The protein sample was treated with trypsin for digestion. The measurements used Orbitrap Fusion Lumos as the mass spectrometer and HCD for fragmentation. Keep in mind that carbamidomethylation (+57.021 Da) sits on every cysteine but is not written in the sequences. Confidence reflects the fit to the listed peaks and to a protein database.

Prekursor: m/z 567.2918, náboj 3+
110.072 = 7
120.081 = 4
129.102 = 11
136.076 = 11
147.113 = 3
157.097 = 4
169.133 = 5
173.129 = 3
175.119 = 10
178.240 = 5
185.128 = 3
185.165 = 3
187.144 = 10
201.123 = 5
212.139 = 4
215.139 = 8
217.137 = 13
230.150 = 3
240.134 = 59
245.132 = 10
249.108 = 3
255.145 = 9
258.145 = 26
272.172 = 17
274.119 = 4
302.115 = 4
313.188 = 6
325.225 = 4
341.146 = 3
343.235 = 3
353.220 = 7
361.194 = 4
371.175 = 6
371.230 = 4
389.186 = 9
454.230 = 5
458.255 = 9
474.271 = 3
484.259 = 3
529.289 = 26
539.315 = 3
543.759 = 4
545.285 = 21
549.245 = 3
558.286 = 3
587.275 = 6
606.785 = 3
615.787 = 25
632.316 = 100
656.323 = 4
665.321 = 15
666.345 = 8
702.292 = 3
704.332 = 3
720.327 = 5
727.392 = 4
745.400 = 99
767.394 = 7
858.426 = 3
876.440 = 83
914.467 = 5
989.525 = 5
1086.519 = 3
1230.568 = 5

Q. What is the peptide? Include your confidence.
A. GVTLVGSGDFTHPAWR
Probability: 0.99

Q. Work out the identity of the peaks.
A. H immonium (110.072), F immonium (120.081), a_2 (129.102), b_2 (157.097), y_1 (175.119), a_3 (230.150), b_3-H2O (240.134), b_3 (258.145), a_4 (343.235), b_4-H2O (353.220), b_4 (371.230), y_4 (529.289), y_9++ (543.759), y_10++ (587.275), y_11-H2O++ (606.785), y_11++ (615.787), y_12-H2O++ (656.323), y_12++ (665.321), y_5 (666.345), y_6 (767.394), y_7 (914.467), y_9 (1086.519), y_11 (1230.568)

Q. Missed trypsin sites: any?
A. Count: 0.

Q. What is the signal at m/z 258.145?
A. m/z 258.145 represents b_3, namely the first 3 residues (GVT), charge 1+.

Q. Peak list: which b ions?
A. b2, b3 and b4.

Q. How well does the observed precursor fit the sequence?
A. From the calculated m/z, 567.2899, an error of +3.4 ppm follows.